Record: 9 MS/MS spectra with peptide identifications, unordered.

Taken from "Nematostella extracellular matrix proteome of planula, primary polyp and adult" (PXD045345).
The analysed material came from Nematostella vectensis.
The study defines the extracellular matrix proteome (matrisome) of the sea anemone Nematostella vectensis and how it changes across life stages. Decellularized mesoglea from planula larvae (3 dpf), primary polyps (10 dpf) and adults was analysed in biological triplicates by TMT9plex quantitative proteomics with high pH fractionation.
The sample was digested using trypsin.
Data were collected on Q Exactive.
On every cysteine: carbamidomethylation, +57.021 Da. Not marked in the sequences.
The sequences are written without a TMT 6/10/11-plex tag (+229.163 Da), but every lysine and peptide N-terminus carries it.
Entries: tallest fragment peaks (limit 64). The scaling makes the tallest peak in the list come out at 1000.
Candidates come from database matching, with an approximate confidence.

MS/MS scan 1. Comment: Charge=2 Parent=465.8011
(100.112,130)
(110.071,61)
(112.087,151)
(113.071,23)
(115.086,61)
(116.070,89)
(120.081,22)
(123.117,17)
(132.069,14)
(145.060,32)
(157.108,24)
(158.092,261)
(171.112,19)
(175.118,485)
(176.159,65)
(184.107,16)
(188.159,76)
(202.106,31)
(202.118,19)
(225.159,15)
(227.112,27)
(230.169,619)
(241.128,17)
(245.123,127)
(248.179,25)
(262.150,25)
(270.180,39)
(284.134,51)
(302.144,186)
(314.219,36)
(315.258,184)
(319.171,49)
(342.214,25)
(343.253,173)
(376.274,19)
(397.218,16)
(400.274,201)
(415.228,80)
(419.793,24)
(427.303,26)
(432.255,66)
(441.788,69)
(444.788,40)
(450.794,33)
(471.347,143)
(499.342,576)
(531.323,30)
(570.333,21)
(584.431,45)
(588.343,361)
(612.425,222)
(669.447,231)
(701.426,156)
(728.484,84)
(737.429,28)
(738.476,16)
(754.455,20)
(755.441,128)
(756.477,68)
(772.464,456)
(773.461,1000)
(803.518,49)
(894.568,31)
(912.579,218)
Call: IGVIGSR (confident, 99%)
PTMs: only the fixed ones
Elemental formula: C38[13C]4H76N11[15N]O11
Calculated mass: 929.5861 Da
Bond coverage: 6 of 6
Species: Nematostella vectensis
Observed mass: 929.588 Da
Peaks accounted for:
(100.112,130) "?"
(110.071,61) "?"
(112.087,151) "immonium R-NH3"
(113.071,23) "?"
(115.086,61) "?"
(116.070,89) "?"
(120.081,22) "?"
(123.117,17) "?"
(132.069,14) "?"
(145.060,32) "internal GS"
(157.108,24) "y1-H2O"
(158.092,261) "y1-NH3"
(171.112,19) "internal IG"
(175.118,485) "y1"
(176.159,65) "?"
(184.107,16) "?"
(188.159,76) "?"
(202.106,31) "?"
(202.118,19) "?"
(225.159,15) "?"
(227.112,27) "?"
(230.169,619) "tag ion"
(241.128,17) "?"
(245.123,127) "y2-NH3"
(248.179,25) "?"
(262.150,25) "y2"
(270.180,39) "internal GVI"
(284.134,51) "?"
(302.144,186) "y3-NH3"
(314.219,36) "?"
(315.258,184) "a1"
(319.171,49) "y3"
(342.214,25) "?"
(343.253,173) "b1"
(376.274,19) "?"
(397.218,16) "?"
(400.274,201) "b2"
(415.228,80) "y4-NH3"
(419.793,24) "?"
(427.303,26) "?"
(432.255,66) "y4"
(441.788,69) "?"
(444.788,40) "?"
(450.794,33) "?"
(471.347,143) "a3"
(499.342,576) "b3"
(531.323,30) "y5"
(570.333,21) "y6-H2O"
(584.431,45) "a4"
(588.343,361) "y6"
(612.425,222) "b4"
(669.447,231) "b5"
(701.426,156) "?"
(728.484,84) "a6"
(737.429,28) "?"
(738.476,16) "?"
(754.455,20) "?"
(755.441,128) "?"
(756.477,68) "b6"
(772.464,456) "?"
(773.461,1000) "?"
(803.518,49) "?"
(894.568,31) "?"
(912.579,218) "?"

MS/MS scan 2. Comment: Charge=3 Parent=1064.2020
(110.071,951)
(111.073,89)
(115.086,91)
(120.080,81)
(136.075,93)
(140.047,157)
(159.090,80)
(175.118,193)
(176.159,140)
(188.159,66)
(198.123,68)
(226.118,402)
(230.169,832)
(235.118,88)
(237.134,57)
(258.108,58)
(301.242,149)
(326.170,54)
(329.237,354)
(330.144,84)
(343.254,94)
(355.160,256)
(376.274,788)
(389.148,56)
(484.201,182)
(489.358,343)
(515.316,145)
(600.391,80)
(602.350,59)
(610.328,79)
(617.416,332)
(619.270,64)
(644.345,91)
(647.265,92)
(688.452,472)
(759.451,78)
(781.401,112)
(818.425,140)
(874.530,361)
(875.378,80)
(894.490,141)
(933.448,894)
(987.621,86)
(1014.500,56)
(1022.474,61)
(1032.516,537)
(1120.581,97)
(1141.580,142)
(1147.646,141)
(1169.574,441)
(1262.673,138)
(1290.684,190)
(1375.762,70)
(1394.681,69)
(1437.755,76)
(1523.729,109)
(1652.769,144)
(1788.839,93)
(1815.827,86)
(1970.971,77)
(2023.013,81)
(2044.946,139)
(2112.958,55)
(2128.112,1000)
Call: VWSTDDVHPQEEYLDCLWAQIK (confident, 99%)
PTMs: only the fixed ones
Elemental formula: C139[13C]8H218N32[15N]2O43S
Calculated mass: 3189.5847 Da
Bond coverage: 19 of 21
Species: Nematostella vectensis
Observed mass: 3189.584 Da
Peaks accounted for:
(110.071,951) "immonium H"
(111.073,89) "immonium H iso1"
(115.086,91) "?"
(120.080,81) "?"
(136.075,93) "immonium Y"
(140.047,157) "?"
(159.090,80) "immonium W"
(175.118,193) "?"
(176.159,140) "?"
(188.159,66) "?"
(198.123,68) "internal PQ-CO"
(226.118,402) "internal PQ"
(230.169,832) "tag ion"
(235.118,88) "internal HP"
(237.134,57) "internal VH"
(258.108,58) "internal QE"
(301.242,149) "a1"
(326.170,54) "?"
(329.237,354) "b1"
(330.144,84) "?"
(343.254,94) "?"
(355.160,256) "internal PQE"
(376.274,788) "y1"
(389.148,56) "internal LDC"
(484.201,182) "internal PQEE"
(489.358,343) "y2"
(515.316,145) "b2"
(600.391,80) "y3-NH3"
(602.350,59) "b3"
(610.328,79) "?"
(617.416,332) "y3"
(619.270,64) "?"
(644.345,91) "?"
(647.265,92) "internal PQEEY"
(688.452,472) "y4"
(759.451,78) "?"
(781.401,112) "?"
(818.425,140) "b5"
(874.530,361) "y5"
(875.378,80) "?"
(894.490,141) "?"
(933.448,894) "b6"
(987.621,86) "y6"
(1014.500,56) "b7-H2O"
(1022.474,61) "b15 2+"
(1032.516,537) "b7"
(1120.581,97) "?"
(1141.580,142) "a8"
(1147.646,141) "y7"
(1169.574,441) "b8"
(1262.673,138) "y8"
(1290.684,190) "?"
(1375.762,70) "y9"
(1394.681,69) "b10"
(1437.755,76) "?"
(1523.729,109) "b11"
(1652.769,144) "b12"
(1788.839,93) "?"
(1815.827,86) "b13"
(1970.971,77) "?"
(2023.013,81) "?"
(2044.946,139) "?"
(2112.958,55) "?"
(2128.112,1000) "?"

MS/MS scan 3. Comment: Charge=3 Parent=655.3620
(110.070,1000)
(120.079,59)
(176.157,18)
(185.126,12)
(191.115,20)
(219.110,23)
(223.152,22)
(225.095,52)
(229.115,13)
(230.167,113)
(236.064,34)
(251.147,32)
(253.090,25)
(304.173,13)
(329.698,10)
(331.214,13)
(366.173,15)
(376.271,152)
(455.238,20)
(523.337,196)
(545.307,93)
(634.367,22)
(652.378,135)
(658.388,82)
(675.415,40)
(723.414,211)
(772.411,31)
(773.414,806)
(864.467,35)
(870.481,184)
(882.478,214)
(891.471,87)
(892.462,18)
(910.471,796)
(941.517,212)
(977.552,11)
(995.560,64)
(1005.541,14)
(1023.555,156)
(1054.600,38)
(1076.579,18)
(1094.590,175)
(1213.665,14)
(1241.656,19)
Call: TDVLDHLAFAEFK (confident, 99%)
PTMs: only the fixed ones
Elemental formula: C86[13C]8H144N18[15N]2O25
Calculated mass: 1963.0821 Da
Bond coverage: 11 of 12
Observed mass: 1963.064 Da
Peaks accounted for:
(110.070,1000) "immonium H"
(120.079,59) "immonium F"
(176.157,18) "?"
(185.126,12) "internal LA"
(191.115,20) "internal AF-CO"
(219.110,23) "internal AF"
(223.152,22) "internal HL-CO"
(225.095,52) "internal DH-CO"
(229.115,13) "internal LD"
(230.167,113) "tag ion"
(236.064,34) "?"
(251.147,32) "internal HL"
(253.090,25) "internal DH"
(304.173,13) "?"
(329.698,10) "?"
(331.214,13) "b1"
(366.173,15) "internal LDH"
(376.271,152) "y1"
(455.238,20) "?"
(523.337,196) "y2"
(545.307,93) "b3"
(634.367,22) "y3-H2O"
(652.378,135) "y3"
(658.388,82) "b4"
(675.415,40) "?"
(723.414,211) "y4"
(772.411,31) "?"
(773.414,806) "b5"
(864.467,35) "?"
(870.481,184) "y5"
(882.478,214) "a6"
(891.471,87) "?"
(892.462,18) "b6-H2O"
(910.471,796) "b6"
(941.517,212) "y6"
(977.552,11) "?"
(995.560,64) "a7"
(1005.541,14) "b7-H2O"
(1023.555,156) "b7"
(1054.600,38) "y7"
(1076.579,18) "b8-H2O"
(1094.590,175) "b8"
(1213.665,14) "a9"
(1241.656,19) "b9"

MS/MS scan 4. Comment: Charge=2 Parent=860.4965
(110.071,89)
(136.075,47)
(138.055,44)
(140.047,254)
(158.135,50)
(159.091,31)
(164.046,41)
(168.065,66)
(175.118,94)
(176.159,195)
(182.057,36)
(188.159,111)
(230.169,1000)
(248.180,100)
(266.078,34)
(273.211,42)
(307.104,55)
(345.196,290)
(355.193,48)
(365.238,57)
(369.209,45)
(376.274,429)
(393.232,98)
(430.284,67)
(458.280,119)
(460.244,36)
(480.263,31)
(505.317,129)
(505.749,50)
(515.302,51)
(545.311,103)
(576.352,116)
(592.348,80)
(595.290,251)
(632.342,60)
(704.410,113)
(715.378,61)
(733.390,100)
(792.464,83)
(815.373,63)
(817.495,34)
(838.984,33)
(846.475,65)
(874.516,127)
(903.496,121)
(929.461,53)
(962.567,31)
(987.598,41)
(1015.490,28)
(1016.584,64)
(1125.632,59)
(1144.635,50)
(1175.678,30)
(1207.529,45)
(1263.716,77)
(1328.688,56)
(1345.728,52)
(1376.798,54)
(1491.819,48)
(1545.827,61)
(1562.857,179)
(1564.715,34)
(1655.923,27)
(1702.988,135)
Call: DLSSTLGIQAEK (confident, 99%)
PTMs: only the fixed ones
Elemental formula: C69[13C]8H132N16[15N]2O25
Calculated mass: 1718.9820 Da
Bond coverage: 11 of 11
Observed mass: 1718.978 Da
Peaks accounted for:
(110.071,89) "?"
(136.075,47) "?"
(138.055,44) "?"
(140.047,254) "?"
(158.135,50) "?"
(159.091,31) "?"
(164.046,41) "?"
(168.065,66) "?"
(175.118,94) "?"
(176.159,195) "?"
(182.057,36) "?"
(188.159,111) "?"
(230.169,1000) "tag ion"
(248.180,100) "?"
(266.078,34) "?"
(273.211,42) "?"
(307.104,55) "?"
(345.196,290) "b1"
(355.193,48) "?"
(365.238,57) "?"
(369.209,45) "?"
(376.274,429) "y1"
(393.232,98) "?"
(430.284,67) "a2"
(458.280,119) "b2"
(460.244,36) "?"
(480.263,31) "?"
(505.317,129) "y2"
(505.749,50) "?"
(515.302,51) "?"
(545.311,103) "b3"
(576.352,116) "y3"
(592.348,80) "?"
(595.290,251) "?"
(632.342,60) "b4"
(704.410,113) "y4"
(715.378,61) "b5-H2O"
(733.390,100) "b5"
(792.464,83) "?"
(815.373,63) "?"
(817.495,34) "y5"
(838.984,33) "?"
(846.475,65) "b6"
(874.516,127) "y6"
(903.496,121) "b7"
(929.461,53) "?"
(962.567,31) "?"
(987.598,41) "y7"
(1015.490,28) "?"
(1016.584,64) "b8"
(1125.632,59) "?"
(1144.635,50) "b9"
(1175.678,30) "y9"
(1207.529,45) "?"
(1263.716,77) "?"
(1328.688,56) "?"
(1345.728,52) "?"
(1376.798,54) "?"
(1491.819,48) "?"
(1545.827,61) "?"
(1562.857,179) "?"
(1564.715,34) "?"
(1655.923,27) "?"
(1702.988,135) "?"

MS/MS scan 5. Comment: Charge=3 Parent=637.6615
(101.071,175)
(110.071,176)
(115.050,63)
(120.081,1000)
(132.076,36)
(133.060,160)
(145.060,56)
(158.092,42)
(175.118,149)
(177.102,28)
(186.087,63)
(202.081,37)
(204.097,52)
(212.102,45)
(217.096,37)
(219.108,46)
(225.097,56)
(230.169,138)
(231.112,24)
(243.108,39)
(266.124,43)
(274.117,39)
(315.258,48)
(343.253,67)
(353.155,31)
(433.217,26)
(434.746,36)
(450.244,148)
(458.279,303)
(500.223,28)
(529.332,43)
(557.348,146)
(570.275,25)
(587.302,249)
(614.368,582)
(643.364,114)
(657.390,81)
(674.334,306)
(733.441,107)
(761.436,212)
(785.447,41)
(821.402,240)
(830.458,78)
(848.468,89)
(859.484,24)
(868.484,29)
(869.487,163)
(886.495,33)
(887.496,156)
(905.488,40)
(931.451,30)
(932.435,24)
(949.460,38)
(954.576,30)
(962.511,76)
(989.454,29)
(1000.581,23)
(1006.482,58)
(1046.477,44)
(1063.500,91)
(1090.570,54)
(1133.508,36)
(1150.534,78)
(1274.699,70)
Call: IDVGFSGGQFSHQFR (confident, 99%)
PTMs: only the fixed ones
Elemental formula: C84[13C]4H128N23[15N]O24
Calculated mass: 1909.9638 Da
Bond coverage: 13 of 14
Species: Nematostella vectensis
Observed mass: 1909.963 Da
Peaks accounted for:
(101.071,175) "immonium Q"
(110.071,176) "immonium H"
(115.050,63) "internal GG"
(120.081,1000) "immonium F"
(132.076,36) "?"
(133.060,160) "?"
(145.060,56) "internal SG"
(158.092,42) "y1-NH3"
(175.118,149) "y1"
(177.102,28) "?"
(186.087,63) "internal GQ"
(202.081,37) "internal SGG"
(204.097,52) "?"
(212.102,45) "?"
(217.096,37) "?"
(219.108,46) "?"
(225.097,56) "internal SH"
(230.169,138) "tag ion"
(231.112,24) "?"
(243.108,39) "internal GGQ"
(266.124,43) "internal HQ"
(274.117,39) "?"
(315.258,48) "a1"
(343.253,67) "b1"
(353.155,31) "internal SHQ"
(433.217,26) "y3-NH3"
(434.746,36) "?"
(450.244,148) "y3"
(458.279,303) "b2"
(500.223,28) "internal QFSH"
(529.332,43) "?"
(557.348,146) "b3"
(570.275,25) "y4-NH3"
(587.302,249) "y4"
(614.368,582) "b4"
(643.364,114) "?"
(657.390,81) "?"
(674.334,306) "y5"
(733.441,107) "a5"
(761.436,212) "b5"
(785.447,41) "?"
(821.402,240) "y6"
(830.458,78) "b6-H2O"
(848.468,89) "b6"
(859.484,24) "?"
(868.484,29) "?"
(869.487,163) "?"
(886.495,33) "?"
(887.496,156) "?"
(905.488,40) "b7"
(931.451,30) "y7-H2O"
(932.435,24) "y7-NH3"
(949.460,38) "y7"
(954.576,30) "?"
(962.511,76) "b8"
(989.454,29) "y8-NH3"
(1000.581,23) "?"
(1006.482,58) "y8"
(1046.477,44) "y9-NH3"
(1063.500,91) "y9"
(1090.570,54) "b9"
(1133.508,36) "y10-NH3"
(1150.534,78) "y10"
(1274.699,70) "?"

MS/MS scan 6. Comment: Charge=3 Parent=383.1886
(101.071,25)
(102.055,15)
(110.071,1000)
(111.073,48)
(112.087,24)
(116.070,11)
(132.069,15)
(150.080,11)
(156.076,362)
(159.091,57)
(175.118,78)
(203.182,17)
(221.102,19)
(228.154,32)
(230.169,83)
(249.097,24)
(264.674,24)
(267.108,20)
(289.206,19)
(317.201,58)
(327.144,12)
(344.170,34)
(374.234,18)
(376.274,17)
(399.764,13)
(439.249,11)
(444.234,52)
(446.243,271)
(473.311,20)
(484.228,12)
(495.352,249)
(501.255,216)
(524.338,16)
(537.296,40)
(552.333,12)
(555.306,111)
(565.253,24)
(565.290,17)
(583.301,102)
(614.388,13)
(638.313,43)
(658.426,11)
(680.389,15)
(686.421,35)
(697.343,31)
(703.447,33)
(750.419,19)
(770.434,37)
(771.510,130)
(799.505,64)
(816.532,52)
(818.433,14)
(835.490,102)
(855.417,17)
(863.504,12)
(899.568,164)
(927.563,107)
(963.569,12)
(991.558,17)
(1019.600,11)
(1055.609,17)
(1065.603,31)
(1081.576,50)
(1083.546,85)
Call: SEHGM(ox)WR (fairly confident, 90%)
PTMs: oxidation on M5
Elemental formula: C46[13C]4H75N14[15N]O14S
Calculated mass: 1146.5443 Da
Bond coverage: 4 of 6
Species: Nematostella vectensis
Observed mass: 1146.544 Da
Peaks accounted for:
(101.071,25) "?"
(102.055,15) "immonium E"
(110.071,1000) "immonium H"
(111.073,48) "immonium H iso1"
(112.087,24) "immonium R-NH3"
(116.070,11) "?"
(132.069,15) "?"
(150.080,11) "?"
(156.076,362) "?"
(159.091,57) "immonium W"
(175.118,78) "y1"
(203.182,17) "?"
(221.102,19) "?"
(228.154,32) "?"
(230.169,83) "tag ion"
(249.097,24) "internal EH-H2O"
(264.674,24) "?"
(267.108,20) "internal EH"
(289.206,19) "a1"
(317.201,58) "b1"
(327.144,12) "?"
(344.170,34) "y2-NH3"
(374.234,18) "?"
(376.274,17) "?"
(399.764,13) "?"
(439.249,11) "?"
(444.234,52) "y3-CH4SO"
(446.243,271) "b2"
(473.311,20) "?"
(484.228,12) "?"
(495.352,249) "?"
(501.255,216) "y4-CH4SO"
(524.338,16) "?"
(537.296,40) "?"
(552.333,12) "?"
(555.306,111) "a3"
(565.253,24) "y4"
(565.290,17) "b3-H2O"
(583.301,102) "b3"
(614.388,13) "?"
(638.313,43) "y5-CH4SO"
(658.426,11) "?"
(680.389,15) "?"
(686.421,35) "?"
(697.343,31) "?"
(703.447,33) "?"
(750.419,19) "?"
(770.434,37) "?"
(771.510,130) "?"
(799.505,64) "?"
(816.532,52) "?"
(818.433,14) "?"
(835.490,102) "?"
(855.417,17) "?"
(863.504,12) "?"
(899.568,164) "?"
(927.563,107) "?"
(963.569,12) "?"
(991.558,17) "?"
(1019.600,11) "?"
(1055.609,17) "?"
(1065.603,31) "?"
(1081.576,50) "?"
(1083.546,85) "?"

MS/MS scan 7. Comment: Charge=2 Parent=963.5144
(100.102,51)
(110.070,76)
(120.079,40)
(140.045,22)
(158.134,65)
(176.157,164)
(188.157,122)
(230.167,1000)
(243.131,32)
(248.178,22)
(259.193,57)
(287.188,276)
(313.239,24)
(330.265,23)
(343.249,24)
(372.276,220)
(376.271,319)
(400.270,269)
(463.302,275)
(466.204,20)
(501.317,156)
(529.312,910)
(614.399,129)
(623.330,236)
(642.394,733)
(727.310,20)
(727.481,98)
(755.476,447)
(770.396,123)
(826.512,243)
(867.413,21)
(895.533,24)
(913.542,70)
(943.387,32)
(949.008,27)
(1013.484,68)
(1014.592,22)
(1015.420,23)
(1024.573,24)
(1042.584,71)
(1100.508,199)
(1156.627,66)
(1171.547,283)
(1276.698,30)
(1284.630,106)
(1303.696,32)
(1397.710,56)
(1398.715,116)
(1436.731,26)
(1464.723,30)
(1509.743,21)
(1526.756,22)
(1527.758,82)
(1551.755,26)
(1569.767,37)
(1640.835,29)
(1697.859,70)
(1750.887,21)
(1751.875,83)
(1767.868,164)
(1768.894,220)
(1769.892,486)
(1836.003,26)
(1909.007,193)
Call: GLELIASENFCSK (confident, 99%)
PTMs: only the fixed ones
Elemental formula: C79[13C]8H142N18[15N]2O26S
Calculated mass: 1925.0334 Da
Bond coverage: 12 of 12
Species: Nematostella vectensis
Observed mass: 1925.014 Da
Peaks accounted for:
(100.102,51) "?"
(110.070,76) "?"
(120.079,40) "immonium F"
(140.045,22) "?"
(158.134,65) "?"
(176.157,164) "?"
(188.157,122) "?"
(230.167,1000) "tag ion"
(243.131,32) "internal LE"
(248.178,22) "?"
(259.193,57) "a1"
(287.188,276) "b1"
(313.239,24) "?"
(330.265,23) "?"
(343.249,24) "?"
(372.276,220) "a2"
(376.271,319) "y1"
(400.270,269) "b2"
(463.302,275) "y2"
(466.204,20) "?"
(501.317,156) "a3"
(529.312,910) "b3"
(614.399,129) "a4"
(623.330,236) "y3"
(642.394,733) "b4"
(727.310,20) "?"
(727.481,98) "a5"
(755.476,447) "b5"
(770.396,123) "y4"
(826.512,243) "b6"
(867.413,21) "y5-NH3"
(895.533,24) "b7-H2O"
(913.542,70) "b7"
(943.387,32) "?"
(949.008,27) "?"
(1013.484,68) "y6"
(1014.592,22) "a8"
(1015.420,23) "?"
(1024.573,24) "b8-H2O"
(1042.584,71) "b8"
(1100.508,199) "y7"
(1156.627,66) "b9"
(1171.547,283) "y8"
(1276.698,30) "?"
(1284.630,106) "y9"
(1303.696,32) "b10"
(1397.710,56) "y10"
(1398.715,116) "?"
(1436.731,26) "?"
(1464.723,30) "?"
(1509.743,21) "?"
(1526.756,22) "y11"
(1527.758,82) "?"
(1551.755,26) "?"
(1569.767,37) "?"
(1640.835,29) "?"
(1697.859,70) "?"
(1750.887,21) "?"
(1751.875,83) "?"
(1767.868,164) "?"
(1768.894,220) "?"
(1769.892,486) "?"
(1836.003,26) "?"
(1909.007,193) "?"

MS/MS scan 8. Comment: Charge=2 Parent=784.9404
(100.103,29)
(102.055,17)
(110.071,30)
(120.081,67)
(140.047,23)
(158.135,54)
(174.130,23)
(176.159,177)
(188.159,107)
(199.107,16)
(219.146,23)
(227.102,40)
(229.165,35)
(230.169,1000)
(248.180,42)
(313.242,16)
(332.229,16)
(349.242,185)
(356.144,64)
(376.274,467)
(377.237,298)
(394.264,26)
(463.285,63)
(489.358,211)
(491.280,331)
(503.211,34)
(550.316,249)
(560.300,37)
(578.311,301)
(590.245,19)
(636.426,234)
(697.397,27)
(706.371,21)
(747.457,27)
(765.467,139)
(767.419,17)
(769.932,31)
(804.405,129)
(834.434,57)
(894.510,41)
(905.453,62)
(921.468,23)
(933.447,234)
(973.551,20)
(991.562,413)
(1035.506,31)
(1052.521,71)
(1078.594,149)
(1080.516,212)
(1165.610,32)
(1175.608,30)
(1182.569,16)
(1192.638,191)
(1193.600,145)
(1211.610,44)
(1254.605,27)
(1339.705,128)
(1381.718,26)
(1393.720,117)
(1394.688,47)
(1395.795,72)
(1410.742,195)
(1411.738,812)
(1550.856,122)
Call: FNSPEEFLK (confident, 99%)
PTMs: only the fixed ones
Elemental formula: C68[13C]8H115N13[15N]2O20
Calculated mass: 1567.8652 Da
Bond coverage: 8 of 8
Species: Nematostella vectensis
Observed mass: 1567.866 Da
Peaks accounted for:
(100.103,29) "?"
(102.055,17) "immonium E"
(110.071,30) "?"
(120.081,67) "immonium F"
(140.047,23) "?"
(158.135,54) "?"
(174.130,23) "?"
(176.159,177) "?"
(188.159,107) "?"
(199.107,16) "internal PE-CO"
(219.146,23) "?"
(227.102,40) "internal PE"
(229.165,35) "?"
(230.169,1000) "tag ion"
(248.180,42) "?"
(313.242,16) "?"
(332.229,16) "?"
(349.242,185) "a1"
(356.144,64) "internal PEE"
(376.274,467) "y1"
(377.237,298) "b1"
(394.264,26) "?"
(463.285,63) "a2"
(489.358,211) "y2"
(491.280,331) "b2"
(503.211,34) "internal PEEF"
(550.316,249) "a3"
(560.300,37) "b3-H2O"
(578.311,301) "b3"
(590.245,19) "?"
(636.426,234) "y3"
(697.397,27) "?"
(706.371,21) "?"
(747.457,27) "y4-H2O"
(765.467,139) "y4"
(767.419,17) "?"
(769.932,31) "?"
(804.405,129) "b5"
(834.434,57) "?"
(894.510,41) "y5"
(905.453,62) "a6"
(921.468,23) "?"
(933.447,234) "b6"
(973.551,20) "y6-H2O"
(991.562,413) "y6"
(1035.506,31) "?"
(1052.521,71) "a7"
(1078.594,149) "y7"
(1080.516,212) "b7"
(1165.610,32) "a8"
(1175.608,30) "?"
(1182.569,16) "?"
(1192.638,191) "y8"
(1193.600,145) "b8"
(1211.610,44) "?"
(1254.605,27) "?"
(1339.705,128) "?"
(1381.718,26) "?"
(1393.720,117) "?"
(1394.688,47) "?"
(1395.795,72) "?"
(1410.742,195) "?"
(1411.738,812) "?"
(1550.856,122) "?"

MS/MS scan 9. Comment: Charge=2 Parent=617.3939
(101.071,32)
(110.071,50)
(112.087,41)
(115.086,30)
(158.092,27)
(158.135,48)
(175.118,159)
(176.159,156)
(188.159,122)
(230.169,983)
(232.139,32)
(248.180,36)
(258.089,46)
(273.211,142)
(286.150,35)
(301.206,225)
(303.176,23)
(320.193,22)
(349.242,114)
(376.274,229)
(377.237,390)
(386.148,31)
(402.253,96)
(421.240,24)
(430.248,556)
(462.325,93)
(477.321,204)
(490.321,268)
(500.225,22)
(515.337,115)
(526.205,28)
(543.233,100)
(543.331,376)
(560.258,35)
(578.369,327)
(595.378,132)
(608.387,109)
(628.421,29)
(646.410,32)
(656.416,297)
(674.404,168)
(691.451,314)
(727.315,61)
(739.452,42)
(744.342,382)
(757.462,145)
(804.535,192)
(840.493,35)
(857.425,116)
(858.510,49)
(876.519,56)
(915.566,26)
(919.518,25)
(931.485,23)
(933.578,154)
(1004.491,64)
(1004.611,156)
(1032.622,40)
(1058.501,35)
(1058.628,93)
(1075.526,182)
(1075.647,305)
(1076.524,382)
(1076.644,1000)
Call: AEILTTK (confident, 99%)
PTMs: only the fixed ones
Elemental formula: C50[13C]8H102N10[15N]2O16
Calculated mass: 1232.7746 Da
Bond coverage: 6 of 6
Species: Nematostella vectensis
Observed mass: 1232.773 Da
Peaks accounted for:
(101.071,32) "?"
(110.071,50) "?"
(112.087,41) "?"
(115.086,30) "?"
(158.092,27) "?"
(158.135,48) "?"
(175.118,159) "?"
(176.159,156) "?"
(188.159,122) "?"
(230.169,983) "tag ion"
(232.139,32) "?"
(248.180,36) "?"
(258.089,46) "?"
(273.211,142) "a1"
(286.150,35) "?"
(301.206,225) "b1"
(303.176,23) "?"
(320.193,22) "?"
(349.242,114) "?"
(376.274,229) "y1"
(377.237,390) "?"
(386.148,31) "?"
(402.253,96) "a2"
(421.240,24) "?"
(430.248,556) "b2"
(462.325,93) "?"
(477.321,204) "y2"
(490.321,268) "?"
(500.225,22) "?"
(515.337,115) "a3"
(526.205,28) "?"
(543.233,100) "?"
(543.331,376) "b3"
(560.258,35) "?"
(578.369,327) "y3"
(595.378,132) "?"
(608.387,109) "prec-H2O 2+"
(628.421,29) "a4"
(646.410,32) "?"
(656.416,297) "b4"
(674.404,168) "?"
(691.451,314) "y4"
(727.315,61) "?"
(739.452,42) "b5-H2O"
(744.342,382) "?"
(757.462,145) "b5"
(804.535,192) "y5"
(840.493,35) "b6-H2O"
(857.425,116) "?"
(858.510,49) "b6"
(876.519,56) "?"
(915.566,26) "y6-H2O"
(919.518,25) "?"
(931.485,23) "?"
(933.578,154) "y6"
(1004.491,64) "?"
(1004.611,156) "?"
(1032.622,40) "?"
(1058.501,35) "?"
(1058.628,93) "?"
(1075.526,182) "?"
(1075.647,305) "?"
(1076.524,382) "?"
(1076.644,1000) "?"